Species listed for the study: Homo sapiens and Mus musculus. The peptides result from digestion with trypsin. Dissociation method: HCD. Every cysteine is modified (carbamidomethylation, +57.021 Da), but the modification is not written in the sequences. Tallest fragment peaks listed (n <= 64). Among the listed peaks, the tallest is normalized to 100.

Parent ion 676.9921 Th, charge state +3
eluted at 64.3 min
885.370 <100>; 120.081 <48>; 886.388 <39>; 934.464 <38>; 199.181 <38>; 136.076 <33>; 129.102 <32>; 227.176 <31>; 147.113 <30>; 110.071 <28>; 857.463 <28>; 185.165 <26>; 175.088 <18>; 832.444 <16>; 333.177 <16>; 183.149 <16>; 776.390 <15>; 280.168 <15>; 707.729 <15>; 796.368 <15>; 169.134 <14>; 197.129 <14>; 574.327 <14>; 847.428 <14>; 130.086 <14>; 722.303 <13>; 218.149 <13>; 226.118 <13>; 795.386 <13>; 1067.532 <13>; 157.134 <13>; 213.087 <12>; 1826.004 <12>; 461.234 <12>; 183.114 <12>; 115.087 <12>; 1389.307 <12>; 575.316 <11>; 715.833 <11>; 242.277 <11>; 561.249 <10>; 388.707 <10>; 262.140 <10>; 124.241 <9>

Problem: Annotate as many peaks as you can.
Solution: 147.113 = y1 +K | 218.149 = y2 +A | 333.177 = y3 +D | 461.234 = y4 +Q | 574.327 = y5 +L | 776.390 = y6 +W(ox) | 847.428 = y7 +A | 934.464 = y8 +S | 885.370 = b7 | 129.102 = y1-H2O | 130.086 = y1-NH3 | 136.076 = immonium Y

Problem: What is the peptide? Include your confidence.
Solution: YYRESADPLSAW(ox)LQDAK
Probability: 90%